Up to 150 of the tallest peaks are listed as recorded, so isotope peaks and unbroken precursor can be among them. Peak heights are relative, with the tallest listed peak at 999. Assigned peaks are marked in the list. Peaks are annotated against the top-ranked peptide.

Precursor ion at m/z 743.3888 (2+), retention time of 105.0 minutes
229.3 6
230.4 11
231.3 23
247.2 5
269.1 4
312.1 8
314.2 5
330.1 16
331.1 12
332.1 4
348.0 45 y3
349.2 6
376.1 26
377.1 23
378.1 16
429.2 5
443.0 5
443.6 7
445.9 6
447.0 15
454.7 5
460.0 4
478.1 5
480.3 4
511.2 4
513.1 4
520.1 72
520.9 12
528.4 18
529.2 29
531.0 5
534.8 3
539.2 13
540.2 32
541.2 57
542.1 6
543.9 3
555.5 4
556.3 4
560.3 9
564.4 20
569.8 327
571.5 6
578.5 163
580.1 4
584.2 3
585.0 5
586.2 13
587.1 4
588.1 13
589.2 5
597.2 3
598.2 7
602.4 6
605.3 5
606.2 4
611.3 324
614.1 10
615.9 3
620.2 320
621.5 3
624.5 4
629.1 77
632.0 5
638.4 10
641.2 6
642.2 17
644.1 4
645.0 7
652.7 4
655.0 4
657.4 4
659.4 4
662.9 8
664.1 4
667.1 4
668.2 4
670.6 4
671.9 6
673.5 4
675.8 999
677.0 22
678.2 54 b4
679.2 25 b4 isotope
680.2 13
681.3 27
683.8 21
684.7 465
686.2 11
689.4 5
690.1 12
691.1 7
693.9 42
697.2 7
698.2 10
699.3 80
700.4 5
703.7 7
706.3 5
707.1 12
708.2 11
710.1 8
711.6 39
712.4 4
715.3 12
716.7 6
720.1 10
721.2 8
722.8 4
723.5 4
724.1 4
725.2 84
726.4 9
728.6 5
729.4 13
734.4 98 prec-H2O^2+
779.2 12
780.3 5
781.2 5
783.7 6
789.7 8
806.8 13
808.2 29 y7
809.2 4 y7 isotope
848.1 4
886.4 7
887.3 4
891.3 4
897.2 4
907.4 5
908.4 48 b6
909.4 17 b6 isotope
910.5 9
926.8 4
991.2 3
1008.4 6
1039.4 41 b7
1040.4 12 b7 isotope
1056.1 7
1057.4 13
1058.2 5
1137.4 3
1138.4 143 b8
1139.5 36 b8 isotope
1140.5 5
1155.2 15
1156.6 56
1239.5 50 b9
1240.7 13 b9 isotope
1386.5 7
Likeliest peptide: (+229.16)-TFTVTEMVTEV
Confidence: probable
Modifications: a TMT 6/10/11-plex tag on the N-terminus | Formula: C63[13C]4H109N12[15N]O22S | Precursor error: -0.3 ppm | Matched intensity: 13% | Cleavages seen: 5 of 10 | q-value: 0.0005 | Protein: Immunoglobulin G-binding protein G (spg, P06654) | Protein positions: 347-357 | Taxon: Streptococcus sp. | Precursor neutral mass: 1484.763 Da | Residues the ladder does not order: T1-V4, T5-E6, E10-V11

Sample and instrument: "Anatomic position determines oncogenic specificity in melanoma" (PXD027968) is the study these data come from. The sample under study is from Homo sapiens. The digest was prepared with trypsin. Spectra were acquired by CID fragmentation; the instrument was Orbitrap Fusion Lumos. Low-resolution MS/MS; allow 0.5 m/z on fragment masses.